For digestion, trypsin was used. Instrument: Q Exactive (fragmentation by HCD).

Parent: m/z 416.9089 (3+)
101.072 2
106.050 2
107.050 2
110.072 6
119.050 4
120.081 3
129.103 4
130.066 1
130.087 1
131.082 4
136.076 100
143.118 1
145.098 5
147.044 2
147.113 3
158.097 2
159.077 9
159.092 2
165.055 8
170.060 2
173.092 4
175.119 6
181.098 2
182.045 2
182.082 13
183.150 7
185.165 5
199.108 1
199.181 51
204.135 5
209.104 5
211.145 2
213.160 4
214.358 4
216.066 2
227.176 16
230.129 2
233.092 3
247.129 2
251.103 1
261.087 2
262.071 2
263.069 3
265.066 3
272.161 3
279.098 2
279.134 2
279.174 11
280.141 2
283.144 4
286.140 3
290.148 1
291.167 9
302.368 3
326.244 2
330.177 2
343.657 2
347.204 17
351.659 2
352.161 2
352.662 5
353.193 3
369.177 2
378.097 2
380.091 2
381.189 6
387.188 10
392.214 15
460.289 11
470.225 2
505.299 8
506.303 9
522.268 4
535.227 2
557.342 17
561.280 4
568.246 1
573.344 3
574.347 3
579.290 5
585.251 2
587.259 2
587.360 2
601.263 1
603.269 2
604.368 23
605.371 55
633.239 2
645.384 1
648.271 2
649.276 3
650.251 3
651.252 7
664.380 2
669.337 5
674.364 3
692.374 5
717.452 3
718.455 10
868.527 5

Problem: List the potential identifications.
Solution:
1) TAAHPTLPIATR (confidence 99%)

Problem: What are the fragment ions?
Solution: 110.072: imm H, 145.098: a2, 173.092: b2, 175.119: y1, 279.174: y5++, 290.148: b6++, 330.177: y3-NH3, 347.204: y3, 353.193: a4, 381.189: b4, 460.289: y4, 557.342: y5, 561.280: b6-H2O, 579.290: b6, 664.380: a7, 674.364: b7-H2O, 692.374: b7, 868.527: y8

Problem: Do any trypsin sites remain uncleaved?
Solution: None were missed.

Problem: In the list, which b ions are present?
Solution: b2, b4, b6 and b7.